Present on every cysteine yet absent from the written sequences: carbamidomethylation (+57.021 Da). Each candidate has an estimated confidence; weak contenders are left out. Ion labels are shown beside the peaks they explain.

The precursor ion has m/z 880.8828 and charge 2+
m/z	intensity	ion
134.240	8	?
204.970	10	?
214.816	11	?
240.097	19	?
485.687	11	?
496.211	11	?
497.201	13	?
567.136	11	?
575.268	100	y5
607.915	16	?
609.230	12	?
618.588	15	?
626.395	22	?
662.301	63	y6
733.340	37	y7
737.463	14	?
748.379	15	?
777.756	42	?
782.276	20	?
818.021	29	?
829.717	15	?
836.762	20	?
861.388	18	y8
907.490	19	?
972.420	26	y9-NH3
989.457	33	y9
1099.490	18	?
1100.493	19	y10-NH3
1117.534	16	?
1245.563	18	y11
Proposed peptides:
1. EEEQQQQQASPDSEK | very high, 99%
PTMs: none
Formula: C69H109N21O33
Matched intensity: 46%
Source protein: Rubredoxin-like domain-containing protein (KIW84_051357, A0A9D5ADT6)
Stretches of unproven order: E1-Q4, P11-K15

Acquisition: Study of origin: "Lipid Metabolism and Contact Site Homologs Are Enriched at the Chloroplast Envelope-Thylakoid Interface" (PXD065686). The sample is from Lathyrus oleraceus. Proteins were digested with trypsin. The instrument in this experiment was Orbitrap Eclipse.